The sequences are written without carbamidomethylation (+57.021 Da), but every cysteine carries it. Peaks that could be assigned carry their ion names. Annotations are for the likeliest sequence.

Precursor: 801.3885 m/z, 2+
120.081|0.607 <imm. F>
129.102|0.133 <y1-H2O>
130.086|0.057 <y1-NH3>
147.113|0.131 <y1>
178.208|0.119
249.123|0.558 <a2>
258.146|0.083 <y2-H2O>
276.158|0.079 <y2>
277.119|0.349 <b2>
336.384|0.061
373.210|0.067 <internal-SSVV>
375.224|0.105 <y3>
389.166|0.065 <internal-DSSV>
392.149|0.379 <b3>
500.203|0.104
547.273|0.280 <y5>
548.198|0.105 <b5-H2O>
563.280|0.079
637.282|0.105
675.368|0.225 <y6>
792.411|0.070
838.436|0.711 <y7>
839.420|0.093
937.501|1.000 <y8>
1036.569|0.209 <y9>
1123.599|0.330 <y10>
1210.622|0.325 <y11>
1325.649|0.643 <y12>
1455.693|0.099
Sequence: FEDSSVVYKGDVEK (0.99)
Modified residues: none
Elemental formula: C71H108N16O26
Monoisotopic mass: 1600.7621 Da
Explained intensity: 90%
Cleavages seen: 11 of 13
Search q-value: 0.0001
Organism: Trichoplusia ni
Precursor neutral mass: 1600.762 Da
Order not shown by the fragments: F1-E2, G10-D11

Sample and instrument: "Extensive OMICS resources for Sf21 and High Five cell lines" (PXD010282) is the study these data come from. Species listed for the study: Spodoptera frugiperda and Trichoplusia ni. Experimental condition: strain: High Five; material: cells; extract: tryptic peptides, high pH reversed-phase prefractionated; method: MaxQuant Andromeda peak list, HCD FTMS. Protease used: trypsin. Fragments with a clear isotope pattern were recalculated as singly charged ions.